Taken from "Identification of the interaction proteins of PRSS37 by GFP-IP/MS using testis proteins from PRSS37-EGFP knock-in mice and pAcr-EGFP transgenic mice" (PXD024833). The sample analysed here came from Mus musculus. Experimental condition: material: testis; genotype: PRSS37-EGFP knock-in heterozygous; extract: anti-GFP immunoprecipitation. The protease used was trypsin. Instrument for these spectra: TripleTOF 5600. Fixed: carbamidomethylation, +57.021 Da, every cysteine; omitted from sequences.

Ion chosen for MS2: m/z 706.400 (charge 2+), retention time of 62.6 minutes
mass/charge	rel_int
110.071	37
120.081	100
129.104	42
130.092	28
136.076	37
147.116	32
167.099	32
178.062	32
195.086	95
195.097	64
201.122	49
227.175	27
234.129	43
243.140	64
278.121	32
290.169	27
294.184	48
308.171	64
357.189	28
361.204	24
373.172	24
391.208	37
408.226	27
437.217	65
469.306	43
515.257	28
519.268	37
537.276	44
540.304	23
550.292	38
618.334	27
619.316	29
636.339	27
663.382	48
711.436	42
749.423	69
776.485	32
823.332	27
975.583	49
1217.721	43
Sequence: GHLELLLVENFK, very high
Formula: C66H106N16O18 | Calculated monoisotopic mass: 1410.7871 Da | Backbone bonds with an ion: 9 of 11 | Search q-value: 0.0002 | From protein: Structural maintenance of chromosomes protein 1B (Smc1b, Q920F6) | Residues: 2-13 | Species: Mus musculus
Identified fragments:
110.071	imm. H
120.081	imm. F
129.104	y1-H2O
195.086	b2
227.175	internal LL
294.184	y2
308.171	b3
408.226	y3
437.217	b4
469.306	internal LELL
537.276	y4
550.292	b5
618.334	y5-H2O
619.316	y5-NH3
636.339	y5
663.382	b6
749.423	y6
975.583	y8
1217.721	y10